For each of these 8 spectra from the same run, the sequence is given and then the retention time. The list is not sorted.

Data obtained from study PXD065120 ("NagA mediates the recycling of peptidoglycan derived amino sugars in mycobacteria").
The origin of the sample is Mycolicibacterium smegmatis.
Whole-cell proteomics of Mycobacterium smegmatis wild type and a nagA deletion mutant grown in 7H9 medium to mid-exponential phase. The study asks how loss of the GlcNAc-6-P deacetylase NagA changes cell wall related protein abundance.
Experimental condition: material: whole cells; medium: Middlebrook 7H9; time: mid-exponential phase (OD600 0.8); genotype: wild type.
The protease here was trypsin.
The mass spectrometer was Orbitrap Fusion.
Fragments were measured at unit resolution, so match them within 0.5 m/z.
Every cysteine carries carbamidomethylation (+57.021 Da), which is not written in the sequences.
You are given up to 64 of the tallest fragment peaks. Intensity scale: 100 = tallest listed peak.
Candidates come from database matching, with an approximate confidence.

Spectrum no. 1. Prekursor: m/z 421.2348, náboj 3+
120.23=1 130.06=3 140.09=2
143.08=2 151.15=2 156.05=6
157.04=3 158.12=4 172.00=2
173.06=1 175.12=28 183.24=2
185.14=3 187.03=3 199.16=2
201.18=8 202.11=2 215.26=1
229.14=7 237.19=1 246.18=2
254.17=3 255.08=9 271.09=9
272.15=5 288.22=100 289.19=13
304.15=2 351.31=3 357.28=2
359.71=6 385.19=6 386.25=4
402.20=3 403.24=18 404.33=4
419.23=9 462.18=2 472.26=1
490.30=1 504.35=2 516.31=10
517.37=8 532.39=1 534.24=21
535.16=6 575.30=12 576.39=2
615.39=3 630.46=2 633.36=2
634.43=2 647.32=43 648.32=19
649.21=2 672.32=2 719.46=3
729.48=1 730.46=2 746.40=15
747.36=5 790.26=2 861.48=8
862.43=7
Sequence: IDRFDVLDIR
Estimated probability: 0.99
Annotation:
120.23=1 [unknown] 130.06=3 [unknown] 140.09=2 [unknown]
143.08=2 [unknown] 151.15=2 [unknown] 156.05=6 [unknown]
157.04=3 [unknown] 158.12=4 [y1-NH3] 172.00=2 [unknown]
173.06=1 [unknown] 175.12=28 [y1] 183.24=2 [unknown]
185.14=3 [unknown] 187.03=3 [unknown] 199.16=2 [unknown]
201.18=8 [a2] 202.11=2 [unknown] 215.26=1 [unknown]
229.14=7 [b2] 237.19=1 [unknown] 246.18=2 [unknown]
254.17=3 [unknown] 255.08=9 [unknown] 271.09=9 [y2-NH3]
272.15=5 [unknown] 288.22=100 [y2] 289.19=13 [unknown]
304.15=2 [unknown] 351.31=3 [unknown] 357.28=2 [unknown]
359.71=6 [unknown] 385.19=6 [unknown] 386.25=4 [unknown]
402.20=3 [unknown] 403.24=18 [y3] 404.33=4 [y3 isotope]
419.23=9 [unknown] 462.18=2 [unknown] 472.26=1 [unknown]
490.30=1 [unknown] 504.35=2 [unknown] 516.31=10 [y4]
517.37=8 [unknown] 532.39=1 [unknown] 534.24=21 [unknown]
535.16=6 [unknown] 575.30=12 [y9^2] 576.39=2 [unknown]
615.39=3 [y5] 630.46=2 [unknown] 633.36=2 [unknown]
634.43=2 [unknown] 647.32=43 [b5] 648.32=19 [b5 isotope]
649.21=2 [unknown] 672.32=2 [unknown] 719.46=3 [unknown]
729.48=1 [unknown] 730.46=2 [y6] 746.40=15 [b6]
747.36=5 [b6 isotope] 790.26=2 [unknown] 861.48=8 [unknown]
862.43=7 [unknown]
RT (min): 65.5

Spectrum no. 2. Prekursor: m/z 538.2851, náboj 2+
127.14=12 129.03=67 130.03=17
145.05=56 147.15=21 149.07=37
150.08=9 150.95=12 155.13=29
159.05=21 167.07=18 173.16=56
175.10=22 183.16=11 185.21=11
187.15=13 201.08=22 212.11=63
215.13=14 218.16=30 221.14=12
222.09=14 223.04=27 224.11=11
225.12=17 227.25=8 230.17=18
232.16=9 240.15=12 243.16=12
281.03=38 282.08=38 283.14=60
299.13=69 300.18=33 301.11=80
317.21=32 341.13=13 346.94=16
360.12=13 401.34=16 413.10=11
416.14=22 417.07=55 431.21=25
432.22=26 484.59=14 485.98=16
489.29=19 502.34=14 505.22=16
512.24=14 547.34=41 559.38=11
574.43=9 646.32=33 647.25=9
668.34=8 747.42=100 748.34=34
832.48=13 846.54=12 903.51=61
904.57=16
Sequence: ATGVTVDDVAK
Estimated probability: 0.99
Annotation:
127.14=12 [unknown] 129.03=67 [y1-H2O] 130.03=17 [unknown]
145.05=56 [a2] 147.15=21 [y1] 149.07=37 [unknown]
150.08=9 [unknown] 150.95=12 [unknown] 155.13=29 [b2-H2O]
159.05=21 [unknown] 167.07=18 [unknown] 173.16=56 [b2]
175.10=22 [unknown] 183.16=11 [unknown] 185.21=11 [unknown]
187.15=13 [unknown] 201.08=22 [unknown] 212.11=63 [b3-H2O]
215.13=14 [unknown] 218.16=30 [y2] 221.14=12 [unknown]
222.09=14 [unknown] 223.04=27 [unknown] 224.11=11 [unknown]
225.12=17 [unknown] 227.25=8 [unknown] 230.17=18 [b3]
232.16=9 [unknown] 240.15=12 [unknown] 243.16=12 [unknown]
281.03=38 [unknown] 282.08=38 [unknown] 283.14=60 [unknown]
299.13=69 [y3-H2O] 300.18=33 [unknown] 301.11=80 [unknown]
317.21=32 [y3] 341.13=13 [unknown] 346.94=16 [unknown]
360.12=13 [unknown] 401.34=16 [unknown] 413.10=11 [unknown]
416.14=22 [unknown] 417.07=55 [unknown] 431.21=25 [unknown]
432.22=26 [y4] 484.59=14 [unknown] 485.98=16 [unknown]
489.29=19 [unknown] 502.34=14 [unknown] 505.22=16 [unknown]
512.24=14 [unknown] 547.34=41 [y5] 559.38=11 [unknown]
574.43=9 [unknown] 646.32=33 [y6] 647.25=9 [y6 isotope]
668.34=8 [unknown] 747.42=100 [y7] 748.34=34 [y7 isotope]
832.48=13 [unknown] 846.54=12 [y8] 903.51=61 [y9]
904.57=16 [y9 isotope]
RT (min): 29.2

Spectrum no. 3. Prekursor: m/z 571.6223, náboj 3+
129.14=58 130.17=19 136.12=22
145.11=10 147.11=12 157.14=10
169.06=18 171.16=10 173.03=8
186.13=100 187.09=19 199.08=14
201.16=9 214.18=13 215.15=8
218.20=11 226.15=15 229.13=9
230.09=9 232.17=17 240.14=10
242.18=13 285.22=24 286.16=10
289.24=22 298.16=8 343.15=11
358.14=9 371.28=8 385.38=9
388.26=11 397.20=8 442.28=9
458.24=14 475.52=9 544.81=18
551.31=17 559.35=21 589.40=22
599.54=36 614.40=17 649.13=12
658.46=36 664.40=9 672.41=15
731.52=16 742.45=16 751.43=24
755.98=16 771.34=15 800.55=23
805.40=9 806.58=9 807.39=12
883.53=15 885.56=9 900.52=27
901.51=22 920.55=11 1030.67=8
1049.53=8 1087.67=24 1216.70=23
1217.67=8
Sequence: RLTSMSEDELYVAAK
Estimated probability: 0.99
Annotation:
129.14=58 [a1 or y1-H2O] 130.17=19 [unknown] 136.12=22 [immonium Y]
145.11=10 [y3^2] 147.11=12 [y1] 157.14=10 [unknown]
169.06=18 [unknown] 171.16=10 [unknown] 173.03=8 [unknown]
186.13=100 [b3^2] 187.09=19 [unknown] 199.08=14 [unknown]
201.16=9 [y2-NH3] 214.18=13 [unknown] 215.15=8 [unknown]
218.20=11 [y2] 226.15=15 [unknown] 229.13=9 [unknown]
230.09=9 [unknown] 232.17=17 [unknown] 240.14=10 [unknown]
242.18=13 [a2] 285.22=24 [unknown] 286.16=10 [unknown]
289.24=22 [y3] 298.16=8 [unknown] 343.15=11 [unknown]
358.14=9 [unknown] 371.28=8 [unknown] 385.38=9 [unknown]
388.26=11 [y4] 397.20=8 [y7^2] 442.28=9 [unknown]
458.24=14 [b4] 475.52=9 [unknown] 544.81=18 [unknown]
551.31=17 [y5] 559.35=21 [unknown] 589.40=22 [b5]
599.54=36 [unknown] 614.40=17 [unknown] 649.13=12 [unknown]
658.46=36 [b6-H2O] 664.40=9 [y6] 672.41=15 [unknown]
731.52=16 [unknown] 742.45=16 [unknown] 751.43=24 [unknown]
755.98=16 [unknown] 771.34=15 [unknown] 800.55=23 [unknown]
805.40=9 [b7] 806.58=9 [unknown] 807.39=12 [unknown]
883.53=15 [unknown] 885.56=9 [unknown] 900.52=27 [unknown]
901.51=22 [unknown] 920.55=11 [b8] 1030.67=8 [unknown]
1049.53=8 [b9] 1087.67=24 [unknown] 1216.70=23 [unknown]
1217.67=8 [unknown]
RT (min): 45.7

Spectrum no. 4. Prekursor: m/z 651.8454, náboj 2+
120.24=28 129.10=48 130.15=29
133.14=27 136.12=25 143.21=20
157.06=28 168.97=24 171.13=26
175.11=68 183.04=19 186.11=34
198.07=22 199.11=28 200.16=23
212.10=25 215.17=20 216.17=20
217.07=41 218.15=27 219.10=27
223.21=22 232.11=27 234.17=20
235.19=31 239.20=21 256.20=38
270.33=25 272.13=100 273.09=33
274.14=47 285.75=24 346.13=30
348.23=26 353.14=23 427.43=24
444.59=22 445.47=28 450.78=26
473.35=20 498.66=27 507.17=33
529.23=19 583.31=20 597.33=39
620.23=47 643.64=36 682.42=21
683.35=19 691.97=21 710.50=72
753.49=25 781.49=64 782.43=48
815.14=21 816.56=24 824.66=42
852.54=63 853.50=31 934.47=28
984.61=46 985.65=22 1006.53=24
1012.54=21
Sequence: VRELVLAACGQS
Estimated probability: 0.99
Annotation:
120.24=28 [unknown] 129.10=48 [unknown] 130.15=29 [unknown]
133.14=27 [unknown] 136.12=25 [unknown] 143.21=20 [unknown]
157.06=28 [unknown] 168.97=24 [unknown] 171.13=26 [unknown]
175.11=68 [unknown] 183.04=19 [unknown] 186.11=34 [unknown]
198.07=22 [unknown] 199.11=28 [unknown] 200.16=23 [unknown]
212.10=25 [unknown] 215.17=20 [unknown] 216.17=20 [unknown]
217.07=41 [unknown] 218.15=27 [unknown] 219.10=27 [unknown]
223.21=22 [unknown] 232.11=27 [unknown] 234.17=20 [y2]
235.19=31 [unknown] 239.20=21 [b2-NH3] 256.20=38 [b2]
270.33=25 [unknown] 272.13=100 [unknown] 273.09=33 [unknown]
274.14=47 [y3-NH3] 285.75=24 [unknown] 346.13=30 [unknown]
348.23=26 [unknown] 353.14=23 [unknown] 427.43=24 [unknown]
444.59=22 [unknown] 445.47=28 [unknown] 450.78=26 [unknown]
473.35=20 [unknown] 498.66=27 [unknown] 507.17=33 [unknown]
529.23=19 [unknown] 583.31=20 [unknown] 597.33=39 [b5]
620.23=47 [unknown] 643.64=36 [unknown] 682.42=21 [unknown]
683.35=19 [unknown] 691.97=21 [unknown] 710.50=72 [b6]
753.49=25 [a7] 781.49=64 [b7] 782.43=48 [unknown]
815.14=21 [unknown] 816.56=24 [unknown] 824.66=42 [unknown]
852.54=63 [b8] 853.50=31 [b8 isotope] 934.47=28 [unknown]
984.61=46 [unknown] 985.65=22 [unknown] 1006.53=24 [unknown]
1012.54=21 [b9]
RT (min): 43.4

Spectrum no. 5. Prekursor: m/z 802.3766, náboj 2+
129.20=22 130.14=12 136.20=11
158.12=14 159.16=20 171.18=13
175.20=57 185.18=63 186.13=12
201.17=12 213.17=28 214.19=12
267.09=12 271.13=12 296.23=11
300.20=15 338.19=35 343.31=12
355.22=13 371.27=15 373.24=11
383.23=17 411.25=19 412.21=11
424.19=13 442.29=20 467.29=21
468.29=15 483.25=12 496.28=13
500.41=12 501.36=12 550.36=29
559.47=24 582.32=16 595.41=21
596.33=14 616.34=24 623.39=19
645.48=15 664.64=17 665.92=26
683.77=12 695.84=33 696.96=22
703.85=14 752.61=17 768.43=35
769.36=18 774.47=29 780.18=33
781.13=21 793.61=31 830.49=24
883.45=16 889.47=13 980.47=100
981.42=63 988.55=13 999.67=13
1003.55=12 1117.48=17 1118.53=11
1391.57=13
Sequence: TGDRADVDENGWLR
Estimated probability: 0.99
Annotation:
129.20=22 [unknown] 130.14=12 [unknown] 136.20=11 [unknown]
158.12=14 [y1-NH3] 159.16=20 [unknown] 171.18=13 [unknown]
175.20=57 [y1] 185.18=63 [unknown] 186.13=12 [unknown]
201.17=12 [unknown] 213.17=28 [unknown] 214.19=12 [unknown]
267.09=12 [unknown] 271.13=12 [unknown] 296.23=11 [unknown]
300.20=15 [unknown] 338.19=35 [unknown] 343.31=12 [unknown]
355.22=13 [unknown] 371.27=15 [unknown] 373.24=11 [unknown]
383.23=17 [unknown] 411.25=19 [unknown] 412.21=11 [unknown]
424.19=13 [unknown] 442.29=20 [unknown] 467.29=21 [unknown]
468.29=15 [unknown] 483.25=12 [b5-H2O] 496.28=13 [unknown]
500.41=12 [unknown] 501.36=12 [unknown] 550.36=29 [unknown]
559.47=24 [unknown] 582.32=16 [unknown] 595.41=21 [unknown]
596.33=14 [unknown] 616.34=24 [b6] 623.39=19 [unknown]
645.48=15 [y5] 664.64=17 [unknown] 665.92=26 [y11^2]
683.77=12 [unknown] 695.84=33 [unknown] 696.96=22 [unknown]
703.85=14 [unknown] 752.61=17 [unknown] 768.43=35 [unknown]
769.36=18 [unknown] 774.47=29 [y6] 780.18=33 [unknown]
781.13=21 [unknown] 793.61=31 [precursor-H2O^2] 830.49=24 [b8]
883.45=16 [unknown] 889.47=13 [y7] 980.47=100 [unknown]
981.42=63 [unknown] 988.55=13 [y8] 999.67=13 [unknown]
1003.55=12 [unknown] 1117.48=17 [unknown] 1118.53=11 [unknown]
1391.57=13 [unknown]
RT (min): 40.7

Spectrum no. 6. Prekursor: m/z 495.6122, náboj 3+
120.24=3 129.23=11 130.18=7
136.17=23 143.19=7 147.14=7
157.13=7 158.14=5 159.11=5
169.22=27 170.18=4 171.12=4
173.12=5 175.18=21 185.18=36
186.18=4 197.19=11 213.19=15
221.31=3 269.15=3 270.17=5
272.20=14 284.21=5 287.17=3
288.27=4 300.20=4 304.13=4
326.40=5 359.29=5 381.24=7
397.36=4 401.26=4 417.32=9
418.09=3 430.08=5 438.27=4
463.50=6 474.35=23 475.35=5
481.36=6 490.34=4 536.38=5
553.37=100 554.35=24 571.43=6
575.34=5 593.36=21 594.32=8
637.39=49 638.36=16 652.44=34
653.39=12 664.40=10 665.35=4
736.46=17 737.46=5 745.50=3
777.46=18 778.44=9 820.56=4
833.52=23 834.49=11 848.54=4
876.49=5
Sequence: RLPADVPVYGLER
Estimated probability: 0.99
Annotation:
120.24=3 [unknown] 129.23=11 [a1] 130.18=7 [unknown]
136.17=23 [immonium Y] 143.19=7 [unknown] 147.14=7 [unknown]
157.13=7 [y1-H2O] 158.14=5 [unknown] 159.11=5 [unknown]
169.22=27 [unknown] 170.18=4 [unknown] 171.12=4 [unknown]
173.12=5 [unknown] 175.18=21 [y1] 185.18=36 [unknown]
186.18=4 [unknown] 197.19=11 [unknown] 213.19=15 [unknown]
221.31=3 [unknown] 269.15=3 [unknown] 270.17=5 [b2]
272.20=14 [unknown] 284.21=5 [unknown] 287.17=3 [y2-NH3]
288.27=4 [unknown] 300.20=4 [unknown] 304.13=4 [y2]
326.40=5 [unknown] 359.29=5 [unknown] 381.24=7 [unknown]
397.36=4 [unknown] 401.26=4 [unknown] 417.32=9 [y3]
418.09=3 [unknown] 430.08=5 [unknown] 438.27=4 [b4]
463.50=6 [unknown] 474.35=23 [y4] 475.35=5 [y4 isotope]
481.36=6 [unknown] 490.34=4 [unknown] 536.38=5 [b5-NH3]
553.37=100 [b5] 554.35=24 [b5 isotope] 571.43=6 [unknown]
575.34=5 [unknown] 593.36=21 [unknown] 594.32=8 [unknown]
637.39=49 [y5] 638.36=16 [y5 isotope] 652.44=34 [b6]
653.39=12 [b6 isotope] 664.40=10 [unknown] 665.35=4 [unknown]
736.46=17 [y6] 737.46=5 [y6 isotope] 745.50=3 [unknown]
777.46=18 [unknown] 778.44=9 [unknown] 820.56=4 [unknown]
833.52=23 [y7] 834.49=11 [y7 isotope] 848.54=4 [b8]
876.49=5 [unknown]
RT (min): 54.7

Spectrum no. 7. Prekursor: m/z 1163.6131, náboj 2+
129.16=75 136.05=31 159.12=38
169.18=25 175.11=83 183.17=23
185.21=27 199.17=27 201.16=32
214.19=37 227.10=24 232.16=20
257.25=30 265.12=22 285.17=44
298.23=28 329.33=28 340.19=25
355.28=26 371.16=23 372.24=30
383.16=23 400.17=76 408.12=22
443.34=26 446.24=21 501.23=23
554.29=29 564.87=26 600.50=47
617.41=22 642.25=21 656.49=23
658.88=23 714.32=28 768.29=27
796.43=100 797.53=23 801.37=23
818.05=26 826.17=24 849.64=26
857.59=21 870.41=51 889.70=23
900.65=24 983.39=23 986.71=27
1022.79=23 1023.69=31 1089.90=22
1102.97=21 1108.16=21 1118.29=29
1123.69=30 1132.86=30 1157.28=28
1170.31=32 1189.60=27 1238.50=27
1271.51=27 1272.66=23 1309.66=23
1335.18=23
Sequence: AAAAWKDGVFADEVVPVSIPQR
Estimated probability: 0.99
Annotation:
129.16=75 [unknown] 136.05=31 [unknown] 159.12=38 [immonium W]
169.18=25 [unknown] 175.11=83 [y1] 183.17=23 [unknown]
185.21=27 [unknown] 199.17=27 [unknown] 201.16=32 [unknown]
214.19=37 [b3] 227.10=24 [unknown] 232.16=20 [unknown]
257.25=30 [unknown] 265.12=22 [unknown] 285.17=44 [b4]
298.23=28 [unknown] 329.33=28 [unknown] 340.19=25 [unknown]
355.28=26 [unknown] 371.16=23 [unknown] 372.24=30 [unknown]
383.16=23 [y3-NH3] 400.17=76 [y3] 408.12=22 [unknown]
443.34=26 [unknown] 446.24=21 [unknown] 501.23=23 [unknown]
554.29=29 [unknown] 564.87=26 [unknown] 600.50=47 [y5]
617.41=22 [unknown] 642.25=21 [unknown] 656.49=23 [unknown]
658.88=23 [unknown] 714.32=28 [b7] 768.29=27 [unknown]
796.43=100 [y7] 797.53=23 [y7 isotope] 801.37=23 [unknown]
818.05=26 [unknown] 826.17=24 [unknown] 849.64=26 [unknown]
857.59=21 [unknown] 870.41=51 [b9] 889.70=23 [unknown]
900.65=24 [unknown] 983.39=23 [unknown] 986.71=27 [unknown]
1022.79=23 [unknown] 1023.69=31 [unknown] 1089.90=22 [unknown]
1102.97=21 [unknown] 1108.16=21 [unknown] 1118.29=29 [unknown]
1123.69=30 [y10] 1132.86=30 [unknown] 1157.28=28 [unknown]
1170.31=32 [unknown] 1189.60=27 [unknown] 1238.50=27 [unknown]
1271.51=27 [unknown] 1272.66=23 [unknown] 1309.66=23 [y12]
1335.18=23 [unknown]
RT (min): 82.3

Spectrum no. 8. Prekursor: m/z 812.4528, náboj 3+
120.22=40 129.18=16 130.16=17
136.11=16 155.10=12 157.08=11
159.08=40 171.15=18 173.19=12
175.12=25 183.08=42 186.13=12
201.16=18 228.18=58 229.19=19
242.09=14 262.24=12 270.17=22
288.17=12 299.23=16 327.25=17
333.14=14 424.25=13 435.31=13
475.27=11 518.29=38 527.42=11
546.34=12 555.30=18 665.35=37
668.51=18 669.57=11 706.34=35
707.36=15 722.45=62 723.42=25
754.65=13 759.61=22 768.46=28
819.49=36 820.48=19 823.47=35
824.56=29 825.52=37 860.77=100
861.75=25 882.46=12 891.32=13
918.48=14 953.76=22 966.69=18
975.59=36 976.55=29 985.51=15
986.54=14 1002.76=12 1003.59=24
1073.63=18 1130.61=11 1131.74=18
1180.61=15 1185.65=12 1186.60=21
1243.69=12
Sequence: AGVVPGSSILIAGAGPIGVICAQTAR
Estimated probability: 0.99
Annotation:
120.22=40 [unknown] 129.18=16 [b2] 130.16=17 [unknown]
136.11=16 [unknown] 155.10=12 [unknown] 157.08=11 [unknown]
159.08=40 [unknown] 171.15=18 [unknown] 173.19=12 [unknown]
175.12=25 [y1] 183.08=42 [unknown] 186.13=12 [unknown]
201.16=18 [unknown] 228.18=58 [b3] 229.19=19 [unknown]
242.09=14 [unknown] 262.24=12 [unknown] 270.17=22 [unknown]
288.17=12 [unknown] 299.23=16 [a4] 327.25=17 [b4]
333.14=14 [unknown] 424.25=13 [b5] 435.31=13 [unknown]
475.27=11 [y4] 518.29=38 [unknown] 527.42=11 [unknown]
546.34=12 [y5] 555.30=18 [unknown] 665.35=37 [b16-H2O^2]
668.51=18 [unknown] 669.57=11 [unknown] 706.34=35 [y6]
707.36=15 [y6 isotope] 722.45=62 [unknown] 723.42=25 [unknown]
754.65=13 [unknown] 759.61=22 [b18^2] 768.46=28 [b9]
819.49=36 [y7] 820.48=19 [y7 isotope] 823.47=35 [unknown]
824.56=29 [unknown] 825.52=37 [y17-H2O^2] 860.77=100 [unknown]
861.75=25 [unknown] 882.46=12 [unknown] 891.32=13 [y18^2]
918.48=14 [y8] 953.76=22 [unknown] 966.69=18 [unknown]
975.59=36 [y9] 976.55=29 [unknown] 985.51=15 [unknown]
986.54=14 [unknown] 1002.76=12 [unknown] 1003.59=24 [unknown]
1073.63=18 [unknown] 1130.61=11 [unknown] 1131.74=18 [unknown]
1180.61=15 [unknown] 1185.65=12 [y11] 1186.60=21 [unknown]
1243.69=12 [unknown]
RT (min): 103.0